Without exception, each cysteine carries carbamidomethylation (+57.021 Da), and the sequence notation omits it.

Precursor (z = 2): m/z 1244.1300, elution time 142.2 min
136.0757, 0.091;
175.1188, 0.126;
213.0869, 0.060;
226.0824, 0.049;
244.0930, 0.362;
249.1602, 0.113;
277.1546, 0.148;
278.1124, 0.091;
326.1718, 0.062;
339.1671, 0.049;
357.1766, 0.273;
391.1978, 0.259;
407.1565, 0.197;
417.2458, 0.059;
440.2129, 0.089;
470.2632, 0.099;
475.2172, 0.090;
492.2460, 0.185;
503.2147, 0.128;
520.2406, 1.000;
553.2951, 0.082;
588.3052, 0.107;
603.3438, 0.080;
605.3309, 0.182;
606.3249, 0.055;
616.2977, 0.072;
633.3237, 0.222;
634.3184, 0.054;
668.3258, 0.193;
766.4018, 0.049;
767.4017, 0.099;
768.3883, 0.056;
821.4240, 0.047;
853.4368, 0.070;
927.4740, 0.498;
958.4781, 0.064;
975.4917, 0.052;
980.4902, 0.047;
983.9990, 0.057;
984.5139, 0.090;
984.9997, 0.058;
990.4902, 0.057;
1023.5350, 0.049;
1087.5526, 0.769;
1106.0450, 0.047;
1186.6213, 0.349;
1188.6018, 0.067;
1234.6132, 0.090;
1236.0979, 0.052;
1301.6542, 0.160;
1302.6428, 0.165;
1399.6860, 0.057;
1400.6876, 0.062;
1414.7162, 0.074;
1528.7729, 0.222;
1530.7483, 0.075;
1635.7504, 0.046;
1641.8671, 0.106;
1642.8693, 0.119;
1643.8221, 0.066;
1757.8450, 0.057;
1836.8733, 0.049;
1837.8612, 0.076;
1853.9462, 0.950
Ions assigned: 175.1188 (y1 +R), 417.2458 (y3 +LE), 603.3438 (y5 +SV), 766.4018 (y6 +Y), 853.4368 (y7 +S), 990.4902 (y8 +H), 1087.5526 (y9 +P), 1186.6213 (y10 +V), 1301.6542 (y11 +D), 1414.7162 (y12 +L), 1528.7729 (y13 +N), 1641.8671 (y14 +I), 821.4240 (y14^2), 1853.9462 (y16 +PD), 927.4740 (y16^2), 983.9990 (y17^2 +I), 277.1546 (b2 +IY), 391.1978 (b3 +N), 520.2406 (b4 +E), 633.3237 (b5 +I), 958.4781 (b8 +PDI), 1399.6860 (b12), 975.4917 (y17-17^2), 503.2147 (b4-17), 616.2977 (b5-17), 249.1602 (a2), 492.2460 (a4), 605.3309 (a5), 1234.6132 (p-18^2), 213.0869 (PD internal), 226.0824 (NE-18 internal), 244.0930 (NE internal), 278.1124 (YN internal), 326.1718 (IPD internal), 339.1671 (NEI-18 internal), 357.1766 (NEI internal), 407.1565 (YNE internal), 440.2129 (PDIN internal), 553.2951 (PDINL internal), 668.3258 (PDINLD internal), 136.0757 (imm Y), 767.4017 (y6 13C), 1400.6876 (b12 13C), 1642.8693 (y14 13C)
Sequence: IYNEIPDINLDVPHSYSVLER via the M+1 peak, probability 90%
Intensity explained: 85%
Bonds covered: 16 of 20
Protein match: Programmed cell death protein 4 (PDCD4, Q53EL6)
Location: 408-428
Protein's organism: Homo sapiens
Neutral mass: 2486.245 Da (M+1 peak)
Stretches of unproven order: I1-Y2, P6-D7, S17-V18, L19-E20

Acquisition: The sample was prepared from Homo sapiens. Sample conditions: material: formalin-fixed paraffin-embedded tumor tissue; clinical group: diffuse large B-cell lymphoma; mixed: patient tumor and super-SILAC cell line standard; extract: tryptic peptides, strong anion exchange fractionation. Cleaved with trypsin. Fragment ions were generated by HCD.